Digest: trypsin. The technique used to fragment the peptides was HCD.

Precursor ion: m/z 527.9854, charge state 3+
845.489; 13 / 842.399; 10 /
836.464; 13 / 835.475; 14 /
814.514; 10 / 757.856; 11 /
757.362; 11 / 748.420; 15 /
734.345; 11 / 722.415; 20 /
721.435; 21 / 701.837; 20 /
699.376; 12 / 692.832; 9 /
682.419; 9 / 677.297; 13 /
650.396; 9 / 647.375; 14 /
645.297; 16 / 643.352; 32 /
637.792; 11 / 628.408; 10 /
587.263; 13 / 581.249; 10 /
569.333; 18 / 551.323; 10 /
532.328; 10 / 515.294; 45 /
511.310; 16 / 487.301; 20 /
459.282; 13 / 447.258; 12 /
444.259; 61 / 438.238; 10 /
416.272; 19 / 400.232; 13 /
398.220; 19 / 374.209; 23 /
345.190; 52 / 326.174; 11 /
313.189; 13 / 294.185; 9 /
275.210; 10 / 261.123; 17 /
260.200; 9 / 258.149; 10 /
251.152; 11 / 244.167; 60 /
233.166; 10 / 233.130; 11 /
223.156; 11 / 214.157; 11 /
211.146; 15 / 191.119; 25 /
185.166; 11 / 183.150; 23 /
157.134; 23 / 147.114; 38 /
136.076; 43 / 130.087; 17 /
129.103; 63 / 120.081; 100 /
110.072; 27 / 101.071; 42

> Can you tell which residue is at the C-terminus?
Lysine, written K.

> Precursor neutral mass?
The m/z less the proton mass (1.00728), all multiplied by 3, is 1580.934 Da.

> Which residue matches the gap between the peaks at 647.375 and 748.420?
Spacing 101.045 -> threonine (T), residue mass 101.048.

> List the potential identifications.
FIHIPLLTTVGDKK [confident]

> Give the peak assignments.
mz,ion
110.072,immonium H
120.081,immonium F
129.103,y1-18
130.087,y1-17
147.114,y1
233.166,a2
258.149,int TVG
275.210,y2
398.220,b3
447.258,y4
459.282,b8-18^2+
511.310,b4
647.375,y6
721.435,b6
748.420,y7

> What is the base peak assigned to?
Ion immonium F is the peak at m/z 120.081: the immonium ion of phenylalanine.

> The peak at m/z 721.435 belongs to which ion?
m/z 721.435 represents b6, namely the first 6 residues (FIHIPL), charge 1+.